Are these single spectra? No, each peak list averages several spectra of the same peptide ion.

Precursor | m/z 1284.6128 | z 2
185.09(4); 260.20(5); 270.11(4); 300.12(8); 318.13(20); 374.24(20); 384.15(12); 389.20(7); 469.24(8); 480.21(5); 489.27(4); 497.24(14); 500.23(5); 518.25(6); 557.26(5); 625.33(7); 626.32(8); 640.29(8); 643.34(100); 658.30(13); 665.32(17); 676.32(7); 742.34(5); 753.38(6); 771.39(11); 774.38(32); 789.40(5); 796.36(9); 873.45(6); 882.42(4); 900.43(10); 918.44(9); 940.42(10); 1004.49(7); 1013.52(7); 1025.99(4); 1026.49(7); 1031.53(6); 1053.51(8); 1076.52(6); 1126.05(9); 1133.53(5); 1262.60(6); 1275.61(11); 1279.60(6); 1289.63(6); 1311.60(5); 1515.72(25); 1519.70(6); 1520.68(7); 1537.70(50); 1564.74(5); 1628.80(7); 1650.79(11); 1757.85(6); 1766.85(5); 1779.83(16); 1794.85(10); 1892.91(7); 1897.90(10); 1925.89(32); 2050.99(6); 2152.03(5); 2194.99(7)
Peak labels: 185.09 = b2-H2O | 260.20 = y2 | 270.11 = internal-PGD | 300.12 = b3-H2O | 318.13 = b3 | 374.24 = y3 | 384.15 = internal-PGDN | 489.27 = y4 | 497.24 = internal-PGDNI | 500.23 = b5-H2O | 518.25 = b5 | 557.26 = b6-H2O | 625.33 = y6-H2O | 626.32 = y6-NH3 | 643.34 = y6 | 658.30 = b7-H2O | 676.32 = b7 | 771.39 = b8-H2O | 774.38 = y7 | 789.40 = b8 | 873.45 = y8 | 900.43 = b9-H2O | 918.44 = b9 | 1004.49 = y9 | 1013.52 = b10-H2O | 1025.99 = y19^2+ | 1026.49 = y19^2+ 13C | 1031.53 = b10 | 1076.52 = y20^2+ | 1126.05 = y21^2+ | 1133.53 = y10 | 1275.61 = precursor-H2O^2+ | 1279.60 = b12 | 1289.63 = y12 | 1519.70 = y14-H2O | 1520.68 = y14-NH3 | 1537.70 = y14 | 1564.74 = b15 | 1650.79 = y15 | 1766.85 = a17 | 1779.83 = y16 | 1794.85 = b17 | 1892.91 = y17 | 1897.90 = a18 | 1925.89 = b18 | 2050.99 = y19 | 2152.03 = y20 | 2194.99 = b21
Leading candidate: TTDVTGTIELPEGVEMVMPGDNIK + a sodium ion in place of a proton (+21.982 Da) (site open) (99%)

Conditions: Derived from Escherichia coli. The fragmentation method was HCD.